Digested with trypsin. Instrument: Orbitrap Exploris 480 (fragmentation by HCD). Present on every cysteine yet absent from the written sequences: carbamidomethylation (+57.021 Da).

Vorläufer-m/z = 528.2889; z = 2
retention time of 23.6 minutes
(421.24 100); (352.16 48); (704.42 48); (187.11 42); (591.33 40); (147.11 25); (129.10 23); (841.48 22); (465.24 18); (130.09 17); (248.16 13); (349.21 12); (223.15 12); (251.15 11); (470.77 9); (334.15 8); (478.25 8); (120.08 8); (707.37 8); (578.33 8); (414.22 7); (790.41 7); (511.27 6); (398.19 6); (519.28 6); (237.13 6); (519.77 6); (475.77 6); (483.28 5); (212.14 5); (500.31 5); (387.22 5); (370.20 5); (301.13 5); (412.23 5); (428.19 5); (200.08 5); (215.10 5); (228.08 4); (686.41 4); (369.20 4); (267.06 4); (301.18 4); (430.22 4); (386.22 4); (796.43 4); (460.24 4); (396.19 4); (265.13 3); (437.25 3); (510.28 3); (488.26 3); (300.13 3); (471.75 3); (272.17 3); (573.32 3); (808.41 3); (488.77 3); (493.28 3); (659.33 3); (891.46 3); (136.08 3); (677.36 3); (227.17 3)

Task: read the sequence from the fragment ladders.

The precursor m/z of 528.2889 at charge 2+ translates to a neutral mass of 1054.563 Da.

y-ion ladder, read starting at the C-terminus, from H2O plus a proton (19.018):
y1 147.11: +128.09 = K
y2 248.16: +101.05 = T
y3 349.21: +101.05 = T
y4 478.25: +129.04 = E
y5 591.33: +113.08 = L/I
y6 704.42: +113.09 = L/I
y7 841.48: +137.06 = H
Between the last y ion and the whole peptide (MH+): 214.09 = possibly D + V (order not shown)

b ions, from the N-terminus, starting at a proton (1.007):
b2 215.10: +214.09 = possibly D + V (order not shown)
b3 352.16: +137.06 = H
b4 465.24: +113.08 = L/I
b5 578.33: +113.09 = L/I
b6 707.37: +129.04 = E
b7 808.41: +101.04 = T
How far from the last b ion to MH+ minus water? 229.15 = possibly K + T (order not shown)

Together the steps give [214.09 Da]HLLETTK, with each open stretch written as its mass. Each L may be isoleucine.

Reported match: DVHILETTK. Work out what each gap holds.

214.09: DV, 214.095 by calculation
The whole peptide comes to 1054.566 Da, against 1054.563 measured.

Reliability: 99%
Annotation: y1-H2O = 129.10, y1-NH3 = 130.09, y1 = 147.11, a2 = 187.11, b2 = 215.10, int(HI-CO) = 223.15, int(IL) = 227.17, int(VH) = 237.13, y2 = 248.16, int(HI) = 251.15, b3-H2O = 334.15, y3 = 349.21, b3 = 352.16, y7-H2O(2+) = 412.23, y7(2+) = 421.24, a4 = 437.25, y4-H2O = 460.24, b4 = 465.24, y8(2+) = 470.77, y4 = 478.25, int(HILE) = 493.28, parent-H2O(2+) = 519.28, parent-NH3(2+) = 519.77, y5-H2O = 573.32, b5 = 578.33, y5 = 591.33, y6-H2O = 686.41, y6 = 704.42, b6 = 707.37, b7-H2O = 790.41, b7 = 808.41, y7 = 841.48, b8-H2O = 891.46